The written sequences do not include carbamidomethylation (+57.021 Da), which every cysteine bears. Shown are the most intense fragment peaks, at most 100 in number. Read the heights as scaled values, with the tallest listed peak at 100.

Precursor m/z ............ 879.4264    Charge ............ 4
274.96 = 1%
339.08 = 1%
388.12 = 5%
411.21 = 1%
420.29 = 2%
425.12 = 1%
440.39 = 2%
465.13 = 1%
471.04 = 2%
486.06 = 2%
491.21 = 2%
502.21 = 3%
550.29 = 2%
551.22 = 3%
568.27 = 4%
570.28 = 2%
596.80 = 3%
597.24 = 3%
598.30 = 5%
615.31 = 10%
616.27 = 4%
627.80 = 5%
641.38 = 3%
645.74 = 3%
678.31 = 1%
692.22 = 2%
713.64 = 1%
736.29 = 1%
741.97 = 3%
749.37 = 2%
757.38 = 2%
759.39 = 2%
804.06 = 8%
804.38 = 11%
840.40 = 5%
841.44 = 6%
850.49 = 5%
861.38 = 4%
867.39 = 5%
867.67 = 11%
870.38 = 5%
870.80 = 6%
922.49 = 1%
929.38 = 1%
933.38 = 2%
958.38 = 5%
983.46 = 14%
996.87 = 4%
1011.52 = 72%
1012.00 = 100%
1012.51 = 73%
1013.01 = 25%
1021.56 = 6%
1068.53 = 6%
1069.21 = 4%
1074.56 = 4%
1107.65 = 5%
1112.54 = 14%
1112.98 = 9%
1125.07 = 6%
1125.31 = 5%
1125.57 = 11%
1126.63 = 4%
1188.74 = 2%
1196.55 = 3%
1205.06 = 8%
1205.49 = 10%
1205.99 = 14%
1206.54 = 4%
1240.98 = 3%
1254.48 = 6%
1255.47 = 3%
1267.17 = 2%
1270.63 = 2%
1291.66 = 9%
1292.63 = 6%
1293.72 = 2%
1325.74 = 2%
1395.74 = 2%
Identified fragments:
| m/z | ion |
|---|---|
| 840.40 | y8 |
| 1254.48 | y12 |
| 627.80 | y12^2 |
| 1112.54 | y21^2 |
| 568.27 | b6 |
| 867.67 | b9 |
| 1291.66 | b13 |
| 1074.56 | b21^2 |
| 1255.47 | y12 isotope |
| 1292.63 | b13 isotope |
Suggested sequence: VSPLGNPAMPMPVPMPTLAM[Oxidation]VLPGMEGMATAMMK (speculative) / VSPLGNPAMPMPVPM[Oxidation]PTLAMVLPGMEGMATAMMK (speculative) / VSPLGNPAMPMPVPMPTLAMVLPGMEGMATAM[Oxidation]MK (speculative) / VSPLGNPAMPMPVPMPTLAMVLPGMEGMATAMM[Oxidation]K (speculative)
The site of the modification is ambiguous.

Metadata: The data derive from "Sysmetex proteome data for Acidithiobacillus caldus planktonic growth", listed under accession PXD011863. Derived from Acidithiobacillus caldus. Sample details: material: planktonic cells. Proteins were cut into peptides with trypsin. Instrument used: LTQ Orbitrap Elite. The fragment scans are low resolution (about ±0.5 m/z).